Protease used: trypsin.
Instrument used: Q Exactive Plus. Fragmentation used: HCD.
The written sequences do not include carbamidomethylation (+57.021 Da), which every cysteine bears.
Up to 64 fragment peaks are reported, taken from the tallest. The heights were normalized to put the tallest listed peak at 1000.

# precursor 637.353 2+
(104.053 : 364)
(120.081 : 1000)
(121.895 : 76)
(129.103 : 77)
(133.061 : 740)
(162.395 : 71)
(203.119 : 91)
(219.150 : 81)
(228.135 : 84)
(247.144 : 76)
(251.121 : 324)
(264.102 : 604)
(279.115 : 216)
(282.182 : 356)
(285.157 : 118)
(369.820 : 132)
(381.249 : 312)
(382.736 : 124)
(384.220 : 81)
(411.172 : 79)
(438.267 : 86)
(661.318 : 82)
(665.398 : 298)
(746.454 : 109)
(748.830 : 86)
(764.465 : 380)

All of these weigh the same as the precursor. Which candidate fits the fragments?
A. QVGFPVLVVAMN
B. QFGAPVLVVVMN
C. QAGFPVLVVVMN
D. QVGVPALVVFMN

Option D. b and y ions matched to peaks: 4 for A, 2 for B, 2 for C and 8 for D.

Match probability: 99%
Peaks accounted for:
104.053,imm M
120.081,imm F
133.061,y1
219.150,internal-VF-CO
228.135,b2
247.144,internal-VF
251.121,internal-FM-CO
264.102,y2
279.115,internal-FM
282.182,internal-PAL
285.157,b3
381.249,internal-VPAL
384.220,b4
411.172,y3
665.398,b7
746.454,b8-H2O
764.465,b8